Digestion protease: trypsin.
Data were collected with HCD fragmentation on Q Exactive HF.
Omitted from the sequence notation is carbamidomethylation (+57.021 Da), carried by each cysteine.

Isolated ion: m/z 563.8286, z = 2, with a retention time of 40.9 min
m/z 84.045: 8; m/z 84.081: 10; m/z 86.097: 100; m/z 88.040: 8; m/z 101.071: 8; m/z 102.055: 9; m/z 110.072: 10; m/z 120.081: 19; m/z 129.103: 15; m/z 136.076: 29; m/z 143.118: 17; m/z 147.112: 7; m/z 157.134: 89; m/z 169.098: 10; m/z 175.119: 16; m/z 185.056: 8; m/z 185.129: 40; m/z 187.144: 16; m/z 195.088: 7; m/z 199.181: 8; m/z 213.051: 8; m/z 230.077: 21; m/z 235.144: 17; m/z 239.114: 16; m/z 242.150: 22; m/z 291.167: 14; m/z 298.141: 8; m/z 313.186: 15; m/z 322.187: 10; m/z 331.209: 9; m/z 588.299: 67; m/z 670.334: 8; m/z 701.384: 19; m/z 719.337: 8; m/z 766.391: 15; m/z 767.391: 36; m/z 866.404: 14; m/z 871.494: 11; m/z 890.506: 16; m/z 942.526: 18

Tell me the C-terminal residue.
Lysine, written K.

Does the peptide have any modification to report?
Negative.

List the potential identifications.
AIAGLLPAESGK
Match probability: 0.99

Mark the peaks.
[(147.11, "y1"), (291.17, "y3"), (588.30, "y6"), (701.38, "y7"), (871.49, "y9"), (942.53, "y10"), (185.13, "b2"), (313.19, "b4"), (129.10, "y1-H2O"), (157.13, "a2"), (169.10, "PA internal"), (242.15, "IAG internal"), (298.14, "PAE internal"), (84.05, "E-H2O immonium"), (84.08, "K-NH3 immonium"), (86.10, "L/I immonium"), (102.06, "E immonium")]

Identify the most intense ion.
m/z 86.097 is assigned as L/I immonium, that is, the immonium ion of leucine or isoleucine.

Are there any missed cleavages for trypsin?
It has none.